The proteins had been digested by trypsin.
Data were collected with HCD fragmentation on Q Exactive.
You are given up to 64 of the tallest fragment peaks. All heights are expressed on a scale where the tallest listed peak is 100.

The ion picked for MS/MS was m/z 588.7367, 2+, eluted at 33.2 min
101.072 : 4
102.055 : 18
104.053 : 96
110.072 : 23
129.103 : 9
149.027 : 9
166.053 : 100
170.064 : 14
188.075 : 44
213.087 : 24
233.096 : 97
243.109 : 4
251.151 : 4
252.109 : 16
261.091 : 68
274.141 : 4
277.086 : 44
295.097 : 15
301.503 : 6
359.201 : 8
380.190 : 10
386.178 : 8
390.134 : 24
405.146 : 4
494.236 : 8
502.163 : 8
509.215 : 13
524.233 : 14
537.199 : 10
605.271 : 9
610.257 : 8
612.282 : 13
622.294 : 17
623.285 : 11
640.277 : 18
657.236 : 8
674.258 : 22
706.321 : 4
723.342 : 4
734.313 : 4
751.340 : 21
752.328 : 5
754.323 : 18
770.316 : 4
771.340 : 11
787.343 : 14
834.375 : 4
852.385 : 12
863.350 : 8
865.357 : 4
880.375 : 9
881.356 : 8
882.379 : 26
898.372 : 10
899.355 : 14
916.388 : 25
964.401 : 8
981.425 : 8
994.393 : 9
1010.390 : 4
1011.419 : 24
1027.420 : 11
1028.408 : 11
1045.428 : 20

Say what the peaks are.
  166.053 y1
  295.097 y2
  537.199 y4
  674.258 y5
  787.343 y6
  916.388 y7
  1045.428 y8
  261.091 b2
  390.134 b3
  640.277 b5
  754.323 b6
  882.379 b7
  1011.419 b8
  277.086 y2-H2O
  405.146 y3-H2O
  610.257 y5-CH4SO
  657.236 y5-NH3
  723.342 y6-CH4SO
  770.316 y6-NH3
  852.385 y7-CH4SO
  898.372 y7-H2O
  899.355 y7-NH3
  981.425 y8-CH4SO
  1027.420 y8-H2O
  1028.408 y8-NH3
  865.357 b7-NH3
  994.393 b8-NH3
  233.096 a2
  612.282 a5
  243.109 NQ internal
  251.151 LH internal
  252.109 HN internal
  494.236 ELHN internal
  509.215 HNQE internal
  101.072 immonium Q
  102.055 immonium E
  104.053 immonium M
  110.072 immonium H

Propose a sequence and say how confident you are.
MEELHNQEM[+15.9949] (0.99)

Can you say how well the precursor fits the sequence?
Theoretical m/z = 588.7366, thus error = +0.1 ppm.

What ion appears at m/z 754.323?
You are looking at b6 at m/z 754.323, which corresponds to the first 6 residues (MEELHN), charge 1+.

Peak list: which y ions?
y1, y2, y4, y5, y6, y7 and y8.

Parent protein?
Splicing factor, proline- and glutamine-rich (SFPQ, P23246, Homo sapiens), residues 549 to 557 (other genes whose proteins hold it: 6).